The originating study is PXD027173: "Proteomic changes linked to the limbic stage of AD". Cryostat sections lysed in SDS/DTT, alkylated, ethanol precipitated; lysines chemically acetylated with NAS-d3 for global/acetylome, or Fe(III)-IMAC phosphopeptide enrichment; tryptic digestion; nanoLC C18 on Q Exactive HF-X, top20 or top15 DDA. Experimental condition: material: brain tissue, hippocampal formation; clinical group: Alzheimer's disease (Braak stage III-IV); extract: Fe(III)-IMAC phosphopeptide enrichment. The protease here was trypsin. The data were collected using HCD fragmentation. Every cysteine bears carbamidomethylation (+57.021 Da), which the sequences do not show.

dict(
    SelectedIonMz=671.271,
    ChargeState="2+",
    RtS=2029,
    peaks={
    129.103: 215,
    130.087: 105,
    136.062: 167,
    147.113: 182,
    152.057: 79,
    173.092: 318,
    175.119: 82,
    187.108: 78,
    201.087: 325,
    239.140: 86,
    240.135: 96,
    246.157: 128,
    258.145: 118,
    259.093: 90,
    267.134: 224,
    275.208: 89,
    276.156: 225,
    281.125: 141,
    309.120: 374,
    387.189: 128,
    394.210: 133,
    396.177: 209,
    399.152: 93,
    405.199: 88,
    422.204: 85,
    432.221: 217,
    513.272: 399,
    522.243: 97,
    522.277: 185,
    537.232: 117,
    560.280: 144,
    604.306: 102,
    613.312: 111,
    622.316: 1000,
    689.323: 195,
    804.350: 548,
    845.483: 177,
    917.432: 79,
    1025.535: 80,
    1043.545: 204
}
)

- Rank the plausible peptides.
  EAS[Phospho]GLDEQGEAR
Estimated confidence: high, 99%
Runners-up: nothing close

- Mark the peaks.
  175.119 (y1); 246.157 (y2); 432.221 (y4); 560.280 (y5); 689.323 (y6); 804.350 (y7); 917.432 (y8); 201.087 (b2); 522.243 (y10-H3PO4^2+); 173.092 (a2)

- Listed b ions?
  b2.